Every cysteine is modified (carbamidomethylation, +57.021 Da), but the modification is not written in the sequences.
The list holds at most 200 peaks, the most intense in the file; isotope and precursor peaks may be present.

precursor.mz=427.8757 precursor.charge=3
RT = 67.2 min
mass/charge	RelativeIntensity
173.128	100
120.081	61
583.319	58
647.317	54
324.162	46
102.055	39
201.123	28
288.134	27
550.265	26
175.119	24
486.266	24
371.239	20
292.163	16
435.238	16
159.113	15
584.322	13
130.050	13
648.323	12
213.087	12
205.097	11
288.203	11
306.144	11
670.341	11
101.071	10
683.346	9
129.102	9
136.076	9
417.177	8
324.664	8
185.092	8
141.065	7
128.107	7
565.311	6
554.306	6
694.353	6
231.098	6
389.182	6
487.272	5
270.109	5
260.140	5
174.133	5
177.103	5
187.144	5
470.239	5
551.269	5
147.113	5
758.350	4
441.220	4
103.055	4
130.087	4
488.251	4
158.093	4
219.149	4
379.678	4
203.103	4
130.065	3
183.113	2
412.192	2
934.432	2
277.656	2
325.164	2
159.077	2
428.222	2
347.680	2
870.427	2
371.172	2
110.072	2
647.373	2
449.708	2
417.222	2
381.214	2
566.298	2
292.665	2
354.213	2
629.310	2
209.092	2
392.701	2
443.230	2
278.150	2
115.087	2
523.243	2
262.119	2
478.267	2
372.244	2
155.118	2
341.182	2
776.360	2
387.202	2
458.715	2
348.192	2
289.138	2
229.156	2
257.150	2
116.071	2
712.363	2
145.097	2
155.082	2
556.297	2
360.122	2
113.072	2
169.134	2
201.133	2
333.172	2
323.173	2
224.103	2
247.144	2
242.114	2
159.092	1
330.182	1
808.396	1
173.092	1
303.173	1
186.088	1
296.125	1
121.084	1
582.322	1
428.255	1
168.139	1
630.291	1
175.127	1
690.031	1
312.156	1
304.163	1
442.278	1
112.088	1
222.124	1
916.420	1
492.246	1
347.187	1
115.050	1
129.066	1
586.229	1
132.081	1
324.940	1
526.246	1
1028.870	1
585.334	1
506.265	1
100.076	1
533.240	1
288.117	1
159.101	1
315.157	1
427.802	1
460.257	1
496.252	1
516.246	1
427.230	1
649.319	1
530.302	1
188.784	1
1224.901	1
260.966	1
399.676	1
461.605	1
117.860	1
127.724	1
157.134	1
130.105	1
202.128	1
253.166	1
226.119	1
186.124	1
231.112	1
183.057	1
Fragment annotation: 175.119 y1+, 288.203 y2+, 435.238 y3+, 550.265 y4+, 647.317 y5+, 324.162 y5++, 776.360 y6+, 934.432 y8+, 201.123 b2+, 348.192 b3+, 506.265 b5+, 158.093 y1-NH3+, 371.239 y3-CH4SO+, 486.266 y4-CH4SO+, 533.240 y4-NH3+, 583.319 y5-CH4SO+, 629.310 y5-H2O+, 630.291 y5-NH3+, 292.163 y5-CH4SO++, 315.157 y5-H2O++, 712.363 y6-CH4SO+, 758.350 y6-H2O+, 379.678 y6-H2O++, 870.427 y8-CH4SO+, 916.420 y8-H2O+, 458.715 y8-H2O++, 183.113 b2-H2O+, 330.182 b3-H2O+, 387.202 b4-H2O+, 488.251 b5-H2O+, 173.128 a2+, 478.267 a5+, 141.065 internal GT-H2O, 159.077 internal GT, 177.103 internal FG-CO, 185.092 internal PD-CO, 203.103 internal TE-CO, 205.097 internal FG, 213.087 internal PD, 219.149 internal VF-CO, 231.098 internal TE, 247.144 internal VF, 270.109 internal GTE-H2O, 288.117 internal GTE, 288.134 internal FGT-H2O, 304.163 internal VFG, 306.144 internal FGT, 360.122 internal PDM(ox), 102.055 imm E, 112.088 imm R-NH3, 120.081 imm F, 121.084 imm F 13C, 174.133 a2+ 13C, 202.128 b2+ 13C, 289.138 internal FGT-H2O 13C, 292.665 y5-CH4SO++ 13C, 324.664 y5++ 13C, 325.164 y5++ 13C2, 372.244 y3-CH4SO+ 13C, 487.272 y4-CH4SO+ 13C, 551.269 y4+ 13C, 584.322 y5-CH4SO+ 13C, 648.323 y5+ 13C
Possible peptides: {"TVFGTEPDM(ox)IR": "99%"}
Error: -1.4 ppm
Explained intensity: 73%
Protein match: Beta-Ala-His dipeptidase (CNDP1, Q96KN2)
Protein positions: 436-446
Order not shown by the fragments: T1-V2, G4-T5

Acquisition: Species sampled: Homo sapiens. Sample details: extract: depleted plasma, basic reversed-phase peptide fraction; fraction: 5. The digesting enzyme was trypsin. For these spectra the fragmentation method was HCD.